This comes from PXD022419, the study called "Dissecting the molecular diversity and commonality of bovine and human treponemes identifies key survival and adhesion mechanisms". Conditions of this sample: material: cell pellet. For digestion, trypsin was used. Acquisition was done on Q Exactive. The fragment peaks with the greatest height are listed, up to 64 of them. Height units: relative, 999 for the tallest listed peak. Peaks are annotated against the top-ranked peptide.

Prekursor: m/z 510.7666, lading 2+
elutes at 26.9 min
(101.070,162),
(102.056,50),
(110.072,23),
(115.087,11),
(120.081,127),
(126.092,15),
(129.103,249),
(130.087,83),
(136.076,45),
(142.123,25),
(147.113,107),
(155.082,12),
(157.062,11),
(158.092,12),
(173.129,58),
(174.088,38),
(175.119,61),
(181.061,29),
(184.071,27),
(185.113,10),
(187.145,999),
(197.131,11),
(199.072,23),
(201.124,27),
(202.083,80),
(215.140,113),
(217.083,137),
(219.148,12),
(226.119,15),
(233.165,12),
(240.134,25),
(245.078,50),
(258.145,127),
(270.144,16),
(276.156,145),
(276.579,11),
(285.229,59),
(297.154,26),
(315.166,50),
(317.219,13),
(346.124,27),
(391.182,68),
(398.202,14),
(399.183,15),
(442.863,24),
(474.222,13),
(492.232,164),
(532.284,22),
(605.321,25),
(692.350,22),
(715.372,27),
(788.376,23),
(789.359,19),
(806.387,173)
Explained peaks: 147.113 y(1) +K, 276.156 y(2) +E, 391.182 y(3) +D, 492.232 y(4) +T, 605.321 y(5) +I, 692.350 y(6) +S, 806.387 y(7) +N, 215.140 b(2) +TL, 129.103 y(1)-18, 130.087 y(1)-17, 258.145 y(2)-18, 474.222 y(4)-18, 788.376 y(7)-18, 789.359 y(7)-17, 197.131 b(2)-18, 398.202 b(4)-18, 399.183 b(4)-17, 187.145 a(2), 173.129 int. SI-28, 174.088 int. NS-28, 184.071 int. NS-18, 199.072 int. TD-18, 201.124 int. SI, 202.083 int. NS, 217.083 int. TD, 245.078 int. DE, 297.154 int. LNS-18, 315.166 int. LNS, 346.124 int. TDE, 102.056 immonium E
Peptide candidates:
1) TLNSITDEK (prob. 0.99)
Theoretical neutral mass: 1019.5135 Da
Intensity explained: 79%
Backbone bonds with an ion: 7 of 8
Protein match: 1-acyl-sn-glycerol-3-phosphate acyltransferase (FUT82_00990, A0A0B7GYV1)
Position in protein: 142-150
Measured neutral mass: 1019.519 Da
Order taken from the database: T1-L2